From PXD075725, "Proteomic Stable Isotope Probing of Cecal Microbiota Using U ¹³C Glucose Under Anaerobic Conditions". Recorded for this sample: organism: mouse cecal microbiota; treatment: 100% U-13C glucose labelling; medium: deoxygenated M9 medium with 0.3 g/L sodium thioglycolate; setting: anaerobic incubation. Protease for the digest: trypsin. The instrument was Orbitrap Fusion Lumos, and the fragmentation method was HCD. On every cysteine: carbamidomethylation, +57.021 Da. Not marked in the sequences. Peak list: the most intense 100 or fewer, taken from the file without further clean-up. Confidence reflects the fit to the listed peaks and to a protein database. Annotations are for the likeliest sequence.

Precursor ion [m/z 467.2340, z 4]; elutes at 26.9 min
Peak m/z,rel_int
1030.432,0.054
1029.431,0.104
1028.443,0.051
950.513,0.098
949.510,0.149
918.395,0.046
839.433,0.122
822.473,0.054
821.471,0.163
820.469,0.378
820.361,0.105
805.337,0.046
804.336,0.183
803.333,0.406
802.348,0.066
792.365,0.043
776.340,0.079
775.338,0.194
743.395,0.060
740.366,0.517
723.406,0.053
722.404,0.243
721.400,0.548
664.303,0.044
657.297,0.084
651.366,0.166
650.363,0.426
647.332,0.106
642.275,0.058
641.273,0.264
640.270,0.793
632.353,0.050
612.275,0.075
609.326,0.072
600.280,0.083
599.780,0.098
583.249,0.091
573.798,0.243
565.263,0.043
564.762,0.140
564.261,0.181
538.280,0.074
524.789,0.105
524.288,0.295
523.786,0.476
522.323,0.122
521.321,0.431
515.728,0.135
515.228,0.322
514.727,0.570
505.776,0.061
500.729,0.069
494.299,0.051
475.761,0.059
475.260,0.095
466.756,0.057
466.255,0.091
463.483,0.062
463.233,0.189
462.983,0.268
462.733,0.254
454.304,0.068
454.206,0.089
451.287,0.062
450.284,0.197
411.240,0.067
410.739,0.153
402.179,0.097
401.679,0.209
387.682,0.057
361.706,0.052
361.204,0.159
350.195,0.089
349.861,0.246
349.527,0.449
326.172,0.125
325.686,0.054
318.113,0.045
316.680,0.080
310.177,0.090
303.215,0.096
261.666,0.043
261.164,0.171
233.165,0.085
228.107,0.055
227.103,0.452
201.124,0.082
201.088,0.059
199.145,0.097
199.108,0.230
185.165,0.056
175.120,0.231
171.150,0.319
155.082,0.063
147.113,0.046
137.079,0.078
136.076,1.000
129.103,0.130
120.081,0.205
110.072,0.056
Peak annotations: 175.120 [y1], 303.215 [y2], 450.284 [y3], 521.321 [y4], 261.164 [y4²⁺], 650.363 [y5], 325.686 [y5²⁺], 721.400 [y6], 361.204 [y6²⁺], 820.469 [y7], 410.739 [y7²⁺], 949.510 [y8], 475.260 [y8²⁺], 523.786 [y9²⁺], 349.527 [y9³⁺], 657.297 [b6], 820.361 [b7], 632.353 [y5-H2O], 316.680 [y5-H2O²⁺], 454.206 [b4-NH3], 583.249 [b5-NH3], 640.270 [b6-NH3], 802.348 [b7-H2O], 803.333 [b7-NH3], 401.679 [b7-H2O²⁺], 1028.443 [b9-H2O], 1029.431 [b9-NH3], 514.727 [b9-H2O²⁺], 564.261 [b10-H2O²⁺], 599.780 [b11-H2O²⁺], 664.303 [b12-H2O²⁺], 792.365 [a7], 462.733 [precursor-H2O⁴⁺], 462.983 [precursor-NH3⁴⁺], 199.108 [internal-PE-CO], 201.088 [internal-AE], 227.103 [internal-PE], 326.172 [internal-PEV], 120.081 [immonium F], 136.076 [immonium Y], 137.079 [immonium Y+i], 228.107 [internal-PE+i], 261.666 [y4²⁺+i], 349.861 [y9³⁺+i], 350.195 [y9³⁺+2i], 361.706 [y6²⁺+i], 402.179 [b7-H2O²⁺+i], 411.240 [y7²⁺+i], 451.287 [y3+i], 463.233 [precursor-NH3⁴⁺+i], 463.483 [precursor-NH3⁴⁺+2i], 475.761 [y8²⁺+i], 515.228 [b9-H2O²⁺+i], 515.728 [b9-H2O²⁺+2i], 522.323 [y4+i], 524.288 [y9²⁺+i], 524.789 [y9²⁺+2i], 564.762 [b10-H2O²⁺+i], 565.263 [b10-H2O²⁺+2i], 600.280 [b11-H2O²⁺+i], 641.273 [b6-NH3+i], 642.275 [b6-NH3+2i], 651.366 [y5+i], 722.404 [y6+i], 723.406 [y6+2i], 804.336 [b7-NH3+i], 805.337 [b7-NH3+2i], 821.471 [y7+i], 822.473 [y7+2i], 950.513 [y8+i], 1030.432 [b9-NH3+i]
Putative peptide: QADREGYPEVAEAFKR, probability 99%
Molecular formula: C81H124N24O27
Bond coverage: 10 of 15
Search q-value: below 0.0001
Precursor neutral mass: 1864.907 Da
Stretches of unproven order: Q1-G6